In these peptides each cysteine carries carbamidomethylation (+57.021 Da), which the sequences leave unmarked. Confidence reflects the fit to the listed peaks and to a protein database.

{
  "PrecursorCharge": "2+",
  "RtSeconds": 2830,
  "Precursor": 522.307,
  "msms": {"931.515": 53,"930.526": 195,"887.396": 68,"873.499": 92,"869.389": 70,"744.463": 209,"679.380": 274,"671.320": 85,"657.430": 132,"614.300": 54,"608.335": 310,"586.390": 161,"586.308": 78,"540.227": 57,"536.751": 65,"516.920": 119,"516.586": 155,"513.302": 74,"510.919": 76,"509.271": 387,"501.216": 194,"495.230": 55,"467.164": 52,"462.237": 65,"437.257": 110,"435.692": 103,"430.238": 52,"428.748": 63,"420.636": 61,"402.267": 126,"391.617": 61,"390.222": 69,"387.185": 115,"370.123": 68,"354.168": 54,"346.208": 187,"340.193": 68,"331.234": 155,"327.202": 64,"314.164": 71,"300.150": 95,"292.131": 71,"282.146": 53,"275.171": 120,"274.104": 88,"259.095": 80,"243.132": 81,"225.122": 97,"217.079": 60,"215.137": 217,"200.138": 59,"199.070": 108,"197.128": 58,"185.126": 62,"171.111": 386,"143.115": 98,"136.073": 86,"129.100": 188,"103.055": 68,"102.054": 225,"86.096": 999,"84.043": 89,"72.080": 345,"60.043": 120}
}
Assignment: LGESAAIAAIK (favoured, 65%) or LGESAAIAALK (outside chance, 30%)
The sequence fits with Ile and with Leu.
Neutral mass: 1042.599 Da
Assignments (best match):
331.234  y3
402.267  y4
586.390  y6
657.430  y7
744.463  y8
873.499  y9
437.257  y9 2+
930.526  y10
171.111  b2
300.150  b3
387.185  b4
129.100  y1-H2O
428.748  y9-NH3 2+
282.146  b3-H2O
143.115  a2
513.302  prec-H2O 2+
274.104  internal GES
327.202  internal AAIA
60.043  imm. S
84.043  imm. E-H2O
86.096  imm. L/I
102.054  imm. E
Probable co-eluting peptide: IEEELGSEAVYAGAK [z=3] - b2 243.132, y3 275.171, y4 346.208, b4 501.216, y5 509.271, y6 608.335, b5 614.300, b6 671.320, b8 887.396

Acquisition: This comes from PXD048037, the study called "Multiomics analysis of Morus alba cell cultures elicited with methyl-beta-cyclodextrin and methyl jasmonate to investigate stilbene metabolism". The sample comes from Morus alba. Sample conditions: material: suspension culture cells; extract: total protein, phenol extraction, tryptic digest. Proteolysis was carried out with trypsin. The instrument in this experiment was 6550 iFunnel Q-TOF LC/MS; ions were fragmented by CID.